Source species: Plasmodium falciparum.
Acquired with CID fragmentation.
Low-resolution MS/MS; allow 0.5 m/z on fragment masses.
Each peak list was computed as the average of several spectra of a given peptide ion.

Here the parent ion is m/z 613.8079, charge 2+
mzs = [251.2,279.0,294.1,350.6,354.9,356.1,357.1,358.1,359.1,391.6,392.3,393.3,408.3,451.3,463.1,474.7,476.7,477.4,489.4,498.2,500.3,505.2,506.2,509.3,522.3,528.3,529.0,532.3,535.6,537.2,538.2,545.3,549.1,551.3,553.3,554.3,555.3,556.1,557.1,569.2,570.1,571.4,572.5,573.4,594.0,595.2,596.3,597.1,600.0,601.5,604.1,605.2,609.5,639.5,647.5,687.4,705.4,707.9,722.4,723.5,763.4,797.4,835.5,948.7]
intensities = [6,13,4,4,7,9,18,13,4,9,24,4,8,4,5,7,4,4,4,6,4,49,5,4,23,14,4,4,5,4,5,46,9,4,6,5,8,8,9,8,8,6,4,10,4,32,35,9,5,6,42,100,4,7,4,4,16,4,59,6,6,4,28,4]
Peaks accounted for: 294.1 is y2 +M(+15.99)K; 408.3 is y3 +N; 522.3 is y4 +N; 609.5 is y5 +S; 722.4 is y6 +I; 835.5 is y7 +L; 948.7 is y8 +L; 279.0 is b2 +DY; 392.3 is b3 +L; 505.2 is b4 +L; 705.4 is b6 +IS; 687.4 is b6-H2O; 251.2 is a2; 477.4 is a4; 605.2 is parent-H2O++; 393.3 is b3 13C; 506.2 is b4 13C; 723.5 is y6 13C
Best candidate: DYLLISNNM(+15.99)K, secure
Modifications: oxidation on M9 | Chemical formula: C53H87N13O18S | Calculated monoisotopic mass: 1225.6013 Da | Backbone bonds with an ion: 7 of 9 | Residues the ladder does not order: D1-Y2, M9-K10